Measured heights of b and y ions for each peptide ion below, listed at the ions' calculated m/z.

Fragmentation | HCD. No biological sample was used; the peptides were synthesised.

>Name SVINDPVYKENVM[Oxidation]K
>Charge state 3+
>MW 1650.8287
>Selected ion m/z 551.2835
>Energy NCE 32
147.113,1100 "y1"
187.108,5698 "b2"
294.148,1400 "y2"
300.192,300 "b3"
382.702,200 "y6(2+)"
393.217,300 "y3"
464.234,500 "y7(2+)"
507.260,600 "y4"
513.768,300 "y8(2+)"
529.262,200 "b5"
562.294,10000 "y9(2+)"
573.295,200 "b10(2+)"
619.808,2200 "y10(2+)"
636.302,1200 "y5"
676.829,4199 "y11(2+)"
733.371,6001 "y12(2+)"
764.397,1100 "y6"
927.460,1899 "y7"
1026.529,400 "y8"
1123.582,1400 "y9"
1238.609,400 "y10"
//

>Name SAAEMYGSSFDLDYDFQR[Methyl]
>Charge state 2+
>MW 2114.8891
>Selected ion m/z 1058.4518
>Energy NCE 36
159.076,5000 "b2"
189.135,5098 "y1"
230.114,6299 "b3"
359.156,5000 "b4"
464.262,8501 "y3"
490.197,1000 "b5"
579.289,1100 "y4"
742.352,10000 "y5"
857.379,3201 "y6"
970.463,5898 "y7"
1085.490,2900 "y8"
1232.558,1000 "y9"
1319.590,4099 "y10"
1406.622,2000 "y11"
1463.644,7598 "y12"
1626.707,2300 "y13"
1757.748,900 "y14"
//

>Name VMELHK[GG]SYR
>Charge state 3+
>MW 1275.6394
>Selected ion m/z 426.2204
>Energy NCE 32
175.119,3301 "y1"
231.116,600 "b2"
338.182,1400 "y2"
402.709,10000 "y5(2+)"
425.214,4700 "y3"
459.251,4399 "y6(2+)"
523.773,2100 "y7(2+)"
589.293,5298 "y8(2+)"
667.352,8198 "y4"
804.411,5698 "y5"
917.495,2800 "y6"
1046.538,1100 "y7"
//

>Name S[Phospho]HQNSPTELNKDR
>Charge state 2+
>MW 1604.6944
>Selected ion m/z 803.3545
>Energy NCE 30
175.119,3501 "y1"
290.146,800 "y2"
305.065,3601 "b2"
418.241,600 "y3"
433.123,1200 "b3"
532.284,1700 "y4"
547.166,1200 "b4"
634.198,900 "b5"
645.368,1600 "y5"
651.326,2200 "y11(2+)"
719.855,5098 "y12(2+)"
774.410,700 "y6"
875.458,500 "y7"
961.341,300 "b8"
972.511,8301 "y8"
1059.543,4600 "y9"
1074.425,400 "b9"
1173.586,10000 "y10"
1301.644,3301 "y11"
1316.563,600 "b11"
1431.590,300 "b12"
//

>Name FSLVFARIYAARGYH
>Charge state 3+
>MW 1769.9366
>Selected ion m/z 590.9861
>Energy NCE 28
156.077,1300 "y1"
235.108,3701 "b2"
348.192,1100 "b3"
376.162,100 "y3"
411.237,200 "b7(2+)"
419.204,200 "y7(2+)"
447.260,400 "b4"
553.796,300 "y9(2+)"
589.315,1801 "y10(2+)"
594.329,800 "b5"
603.300,200 "y5"
662.849,10000 "y11(2+)"
674.337,500 "y6"
712.383,9702 "y12(2+)"
768.925,9800 "y13(2+)"
808.441,1000 "b14(2+)"
812.441,8599 "y14(2+)"
821.467,100 "b7"
837.400,300 "y7"
934.551,100 "b8"
//

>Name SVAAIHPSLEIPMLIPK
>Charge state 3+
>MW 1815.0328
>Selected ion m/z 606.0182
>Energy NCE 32
147.113,900 "y1"
187.108,5200 "b2"
244.166,10000 "y2"
258.145,1000 "b3"
329.182,300 "b4"
349.717,1700 "y6(2+)"
357.250,800 "y3"
442.266,200 "b5"
470.334,400 "y4"
579.325,800 "b6"
601.374,300 "y5"
619.365,400 "y11(2+)"
687.894,800 "y12(2+)"
698.427,2900 "y6"
779.955,400 "y14(2+)"
811.511,500 "y7"
815.473,3201 "y15(2+)"
876.494,200 "b9"
940.554,200 "y8"
1005.536,1899 "b10"
1118.620,500 "b11"
1140.670,300 "y10"
1237.722,2500 "y11"
//